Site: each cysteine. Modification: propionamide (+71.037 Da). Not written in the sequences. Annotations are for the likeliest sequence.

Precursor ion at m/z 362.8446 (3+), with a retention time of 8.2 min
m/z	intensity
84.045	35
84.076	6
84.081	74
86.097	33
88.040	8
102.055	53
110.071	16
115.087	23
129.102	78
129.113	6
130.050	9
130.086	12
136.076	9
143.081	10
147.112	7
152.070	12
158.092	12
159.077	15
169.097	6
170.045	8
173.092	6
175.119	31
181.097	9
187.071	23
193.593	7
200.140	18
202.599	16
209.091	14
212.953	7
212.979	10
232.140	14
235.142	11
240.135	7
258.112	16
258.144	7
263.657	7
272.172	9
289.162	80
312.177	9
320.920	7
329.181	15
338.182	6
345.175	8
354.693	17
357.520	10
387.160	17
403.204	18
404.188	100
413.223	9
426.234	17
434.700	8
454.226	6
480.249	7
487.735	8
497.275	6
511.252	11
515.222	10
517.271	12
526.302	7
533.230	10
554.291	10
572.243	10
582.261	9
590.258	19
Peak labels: 175.119 = y1 | 232.140 = y2 | 289.162 = y3 | 404.188 = y4 | 202.599 = y4^2 | 533.230 = y5 | 590.258 = y6 | 200.140 = b2 | 329.181 = b3 | 426.234 = b4 | 497.275 = b5 | 554.291 = b6 | 158.092 = y1-NH3 | 387.160 = y4-NH3 | 515.222 = y5-H2O | 258.112 = y5-H2O^2 | 572.243 = y6-H2O | 480.249 = b5-NH3 | 240.135 = b5-H2O^2 | 526.302 = a6 | 84.045 = immonium E-H2O | 84.081 = immonium K-NH3 | 102.055 = immonium E | 129.113 = immonium R
First choice: AKEPAGEN(+0.98)GGR
Confidence: firm, 98%
Molecular formula: C43H71N15O18 | Theoretical neutral mass: 1085.5102 Da | Bonds covered: 9 of 10 | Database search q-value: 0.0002 | Taxon: Bos taurus | Residues the ladder does not order: A1-K2

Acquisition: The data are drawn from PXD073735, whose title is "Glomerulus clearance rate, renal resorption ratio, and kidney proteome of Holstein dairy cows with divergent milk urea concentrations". Sample: Bos taurus. The sample: strain: German Holstein; material: kidney cortex and medulla; medium: total mixed ration, 15% crude protein. Protein cleavage by trypsin. Instrument = Q Exactive HF.